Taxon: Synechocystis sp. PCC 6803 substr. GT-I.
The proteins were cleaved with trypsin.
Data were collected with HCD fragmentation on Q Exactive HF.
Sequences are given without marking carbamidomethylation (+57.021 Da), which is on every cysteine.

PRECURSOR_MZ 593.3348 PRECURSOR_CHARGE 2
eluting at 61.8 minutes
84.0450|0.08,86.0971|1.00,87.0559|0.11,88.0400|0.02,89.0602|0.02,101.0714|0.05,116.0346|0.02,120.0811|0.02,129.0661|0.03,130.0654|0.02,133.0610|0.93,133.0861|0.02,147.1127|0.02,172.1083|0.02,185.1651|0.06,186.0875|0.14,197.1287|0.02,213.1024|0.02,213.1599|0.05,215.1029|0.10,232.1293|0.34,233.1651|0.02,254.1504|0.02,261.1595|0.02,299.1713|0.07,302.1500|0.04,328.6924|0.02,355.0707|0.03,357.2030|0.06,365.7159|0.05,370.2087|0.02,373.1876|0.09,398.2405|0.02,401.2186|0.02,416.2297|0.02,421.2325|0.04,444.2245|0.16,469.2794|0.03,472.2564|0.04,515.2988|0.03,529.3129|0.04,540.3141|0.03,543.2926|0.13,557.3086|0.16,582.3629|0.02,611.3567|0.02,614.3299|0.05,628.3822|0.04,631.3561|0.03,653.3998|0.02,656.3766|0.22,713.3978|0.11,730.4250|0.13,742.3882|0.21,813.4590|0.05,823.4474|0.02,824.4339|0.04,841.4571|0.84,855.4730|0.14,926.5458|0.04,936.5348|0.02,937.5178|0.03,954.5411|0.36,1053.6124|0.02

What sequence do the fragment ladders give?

The neutral mass calculated from the precursor m/z 593.3348 and charge 2+ is 1184.655 Da.

b ions: N-terminus first, starting mass one proton (1.007):
b2 197.1287: +196.1214 = possibly P + V
b3 254.1504: +57.0217 = G
b4 401.2186: +147.0682 = F
b5 472.2564: +71.0378 = A
b6 543.2926: +71.0362 = A
b7 656.3766: +113.0840 = L/I
b8 713.3978: +57.0212 = G
b9 841.4571: +128.0593 = Q
b10 954.5411: +113.0840 = L/I
b11 1053.6124: +99.0713 = V
Delta mass, final b ion to full peptide (MH+ minus water): 114.04 = N

Together the steps give {196.1214}GFAALGQLVN, with each open stretch written as its mass. I and L are not distinguished.

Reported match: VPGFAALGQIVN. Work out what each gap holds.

VP accounts for the 196.1214 gap (calc. 196.121).
Whole peptide: calculated 1184.655 Da, measured 1184.655.

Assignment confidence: 0.98
Peak assignments: imm. Q-17 84.05, imm. L/I 86.10, imm. N 87.06, imm. Q 101.07, y1-17 116.03, imm. F 120.08, y1 133.06, int IV-28 185.17, int GQ 186.09, b2 197.13, int IV 213.16, y2-17 215.10, y2 232.13, b3 254.15, int LGQ 299.17, int PGF 302.15, int ALGQ 370.21, int PGFA 373.19, int GQIV 398.24, b4 401.22, int PGFAA 444.22, b5 472.26, a6 515.30, b6 543.29, int PGFAAL 557.31, a7 628.38, b7 656.38, b8 713.40, a9 813.46, b9-18 823.45, b9-17 824.43, b9 841.46, a10 926.55, b10-18 936.53, b10-17 937.52, b10 954.54, b11 1053.61